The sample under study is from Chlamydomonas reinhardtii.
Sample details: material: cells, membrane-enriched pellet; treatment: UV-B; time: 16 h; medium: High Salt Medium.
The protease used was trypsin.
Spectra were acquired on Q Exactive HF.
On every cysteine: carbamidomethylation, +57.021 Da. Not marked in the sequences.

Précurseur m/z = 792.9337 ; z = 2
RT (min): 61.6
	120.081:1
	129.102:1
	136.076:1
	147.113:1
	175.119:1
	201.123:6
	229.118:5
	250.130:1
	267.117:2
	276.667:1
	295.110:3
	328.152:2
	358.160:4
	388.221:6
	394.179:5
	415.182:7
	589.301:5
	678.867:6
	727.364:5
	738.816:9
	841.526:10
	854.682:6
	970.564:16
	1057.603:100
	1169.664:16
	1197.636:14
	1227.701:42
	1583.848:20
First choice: DLEGISEALRIPGSK
Assignment confidence: 0.99
Calculated mass: 1583.8519 Da; Precursor mass error: +0.6 ppm; Intensity explained: 73%; Bonds covered: 8 of 14; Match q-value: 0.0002; From protein: peptidylprolyl isomerase (CHLRE_03g189800v5, A8IRU6); Species: Chlamydomonas reinhardtii; Observed mass: 1583.853 Da
Assignments: {"129.102": "y(1)-H2O", "147.113": "y(1)", "201.123": "a(2)", "229.118": "b(2)", "358.160": "b(3)", "388.221": "y(4)", "415.182": "b(4)", "678.867": "y(13)^2", "841.526": "y(8)", "970.564": "y(9)", "1057.603": "y(10)", "1197.636": "b(11)", "1227.701": "y(12)"}